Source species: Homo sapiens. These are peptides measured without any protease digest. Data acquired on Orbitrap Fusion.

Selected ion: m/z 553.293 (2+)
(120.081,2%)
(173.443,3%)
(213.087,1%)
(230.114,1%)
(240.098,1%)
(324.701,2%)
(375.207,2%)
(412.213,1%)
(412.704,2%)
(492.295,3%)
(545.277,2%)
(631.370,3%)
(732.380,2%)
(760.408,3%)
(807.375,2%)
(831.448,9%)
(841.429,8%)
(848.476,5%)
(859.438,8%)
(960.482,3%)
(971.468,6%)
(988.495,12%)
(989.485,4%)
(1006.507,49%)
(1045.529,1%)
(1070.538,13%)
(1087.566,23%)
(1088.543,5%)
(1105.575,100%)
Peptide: QEAERARFV
Match confidence: confident
Modifications: none | Backbone bonds with an ion: 5 of 8 | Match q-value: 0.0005 | Protein match: Prohibitin 1 (PHB1, P35232) | Protein positions: 191-199 | Observed mass: 1104.571 Da
Identified fragments: [(120.081, "immonium F"), (230.114, "a2"), (240.098, "b2-18"), (324.701, "y5^2+"), (412.213, "b7-18^2+"), (412.704, "b7-17^2+"), (492.295, "y4"), (631.370, "y5-17"), (760.408, "y6-17"), (831.448, "y7-17"), (841.429, "b7"), (848.476, "y7"), (971.468, "b8-17"), (988.495, "b8"), (1105.575, "parent")]